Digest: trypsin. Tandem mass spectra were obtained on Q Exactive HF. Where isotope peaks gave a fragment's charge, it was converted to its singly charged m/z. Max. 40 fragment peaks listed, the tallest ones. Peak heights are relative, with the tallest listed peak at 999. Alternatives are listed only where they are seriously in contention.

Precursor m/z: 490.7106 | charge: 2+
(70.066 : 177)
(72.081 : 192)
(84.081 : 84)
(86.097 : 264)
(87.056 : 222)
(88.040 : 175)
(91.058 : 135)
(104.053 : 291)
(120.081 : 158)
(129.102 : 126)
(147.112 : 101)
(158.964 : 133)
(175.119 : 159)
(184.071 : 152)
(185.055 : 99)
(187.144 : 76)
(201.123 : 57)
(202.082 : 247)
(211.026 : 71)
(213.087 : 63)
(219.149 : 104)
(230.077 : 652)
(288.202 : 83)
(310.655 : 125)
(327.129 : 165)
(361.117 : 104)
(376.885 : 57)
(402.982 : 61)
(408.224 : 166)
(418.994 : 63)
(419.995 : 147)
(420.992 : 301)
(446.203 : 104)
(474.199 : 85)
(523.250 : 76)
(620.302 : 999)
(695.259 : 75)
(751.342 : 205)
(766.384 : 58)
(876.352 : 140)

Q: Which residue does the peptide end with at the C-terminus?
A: Lysine, i.e. K.

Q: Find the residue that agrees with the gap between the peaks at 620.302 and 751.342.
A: gap=131.040; residue=methionine (M); residue mass=131.040

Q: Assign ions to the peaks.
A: 147.112 [y(1)] | 408.224 [y(3)] | 523.250 [y(4)] | 620.302 [y(5)] | 310.655 [y(5)^2] | 751.342 [y(6)] | 230.077 [b(2)] | 361.117 [b(3)] | 129.102 [y(1)-H2O] | 87.056 [a(1)] | 202.082 [a(2)] | 213.087 [int. PD] | 327.129 [int. PDN] | 474.199 [int. PDNF] | 70.066 [P immonium] | 84.081 [K-NH3 immonium] | 88.040 [D immonium] | 104.053 [M immonium] | 120.081 [F immonium]

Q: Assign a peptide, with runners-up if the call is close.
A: NDMPDNFK (confidence 99%)

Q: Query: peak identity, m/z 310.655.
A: That's y(5)^2 at m/z 310.655, in other words the last 5 residues (PDNFK), charge 2+.

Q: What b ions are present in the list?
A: b2 and b3.

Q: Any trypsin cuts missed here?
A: Zero missed sites.

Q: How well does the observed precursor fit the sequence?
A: Theoretical m/z = 490.7107, thus error = -0.3 ppm.